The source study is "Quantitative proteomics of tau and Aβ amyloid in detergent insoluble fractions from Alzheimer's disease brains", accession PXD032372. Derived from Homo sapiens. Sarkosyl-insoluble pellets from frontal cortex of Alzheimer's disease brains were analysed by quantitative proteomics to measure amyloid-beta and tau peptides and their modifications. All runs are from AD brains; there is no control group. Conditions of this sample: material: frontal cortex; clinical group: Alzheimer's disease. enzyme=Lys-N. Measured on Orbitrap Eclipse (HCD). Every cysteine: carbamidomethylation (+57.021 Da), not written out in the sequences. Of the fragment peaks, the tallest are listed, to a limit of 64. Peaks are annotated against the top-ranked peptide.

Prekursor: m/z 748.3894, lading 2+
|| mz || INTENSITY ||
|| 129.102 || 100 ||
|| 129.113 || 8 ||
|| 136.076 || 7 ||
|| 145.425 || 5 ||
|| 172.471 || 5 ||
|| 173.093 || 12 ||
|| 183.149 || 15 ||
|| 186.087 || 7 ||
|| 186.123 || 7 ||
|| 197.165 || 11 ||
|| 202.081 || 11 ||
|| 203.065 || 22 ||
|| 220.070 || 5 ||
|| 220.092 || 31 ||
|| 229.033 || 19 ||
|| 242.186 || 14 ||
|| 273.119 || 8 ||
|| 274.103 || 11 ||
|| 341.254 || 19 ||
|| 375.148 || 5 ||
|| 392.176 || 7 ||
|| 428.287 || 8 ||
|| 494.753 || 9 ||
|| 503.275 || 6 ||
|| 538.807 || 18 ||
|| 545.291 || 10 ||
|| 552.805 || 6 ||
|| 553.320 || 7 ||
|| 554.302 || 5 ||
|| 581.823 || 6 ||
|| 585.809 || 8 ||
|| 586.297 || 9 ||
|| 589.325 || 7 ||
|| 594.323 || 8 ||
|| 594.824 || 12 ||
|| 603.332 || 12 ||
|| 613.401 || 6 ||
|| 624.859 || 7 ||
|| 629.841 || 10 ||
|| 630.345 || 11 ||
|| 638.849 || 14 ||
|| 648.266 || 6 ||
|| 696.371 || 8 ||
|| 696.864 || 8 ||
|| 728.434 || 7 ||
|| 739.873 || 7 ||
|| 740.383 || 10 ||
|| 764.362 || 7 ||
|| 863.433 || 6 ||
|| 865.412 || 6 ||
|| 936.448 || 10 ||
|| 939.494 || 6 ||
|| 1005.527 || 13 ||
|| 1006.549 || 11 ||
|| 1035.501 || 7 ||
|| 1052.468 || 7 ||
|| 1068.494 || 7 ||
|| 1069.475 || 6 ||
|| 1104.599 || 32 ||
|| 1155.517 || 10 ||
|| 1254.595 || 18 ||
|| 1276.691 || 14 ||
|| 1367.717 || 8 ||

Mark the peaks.
220.092 [y2], 392.176 [y4], 1068.494 [y10], 1155.517 [y11], 1254.595 [y12], 242.186 [b2], 341.254 [b3], 428.287 [b4], 613.401 [b6], 728.434 [b7], 1005.527 [b9], 503.275 [b9++], 1104.599 [b10], 552.805 [b10++], 603.332 [b11++], 1276.691 [b12], 638.849 [b12++], 202.081 [y2-H2O], 203.065 [y2-NH3], 273.119 [y3-H2O], 274.103 [y3-NH3], 375.148 [y4-NH3], 494.753 [b9-NH3++], 594.323 [b11-H2O++], 594.824 [b11-NH3++], 629.841 [b12-H2O++], 739.873 [precursor-NH3++], 173.093 [internal-TA], 186.087 [internal-AN], 186.123 [internal-GK], 136.076 [imm. Y], 630.345 [b12-H2O++ isotope]

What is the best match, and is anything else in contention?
{"KIVSGKDYNVTANS": 0.99}

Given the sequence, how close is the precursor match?
Theoretical m/z = 748.3912, thus error = -2.4 ppm.